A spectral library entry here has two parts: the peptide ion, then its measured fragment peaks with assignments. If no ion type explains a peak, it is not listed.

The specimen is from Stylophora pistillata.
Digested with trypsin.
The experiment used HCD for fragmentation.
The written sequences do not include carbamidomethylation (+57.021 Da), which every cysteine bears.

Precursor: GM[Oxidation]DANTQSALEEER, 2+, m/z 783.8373
141.066; 80 b2-CH4SO
175.119; 227 y1
205.064; 316 b2
256.093; 107 b3-CH4SO
304.161; 288 y2
320.090; 516 b3
327.130; 108 b4-CH4SO
363.133; 160 a4
391.127; 210 b4
433.204; 279 y3
488.146; 91 b5-NH3
562.246; 411 y4
579.772; 65 y10-H2O^2
589.193; 101 b6-NH3
606.216; 76 b6
675.331; 394 y5
746.369; 400 y6
751.839; 117 parent-CH4SO^2
775.325; 67 parent-NH3^2
833.399; 999 y7
943.454; 86 y8-H2O
944.433; 173 y8-NH3
961.458; 601 y8
1044.502; 103 y9-H2O
1062.505; 813 y9
1158.537; 135 y10-H2O
1159.524; 186 y10-NH3
1176.548; 855 y10
1247.583; 225 y11
1345.583; 94 y12-NH3
1362.611; 358 y12
Est. probability: 99%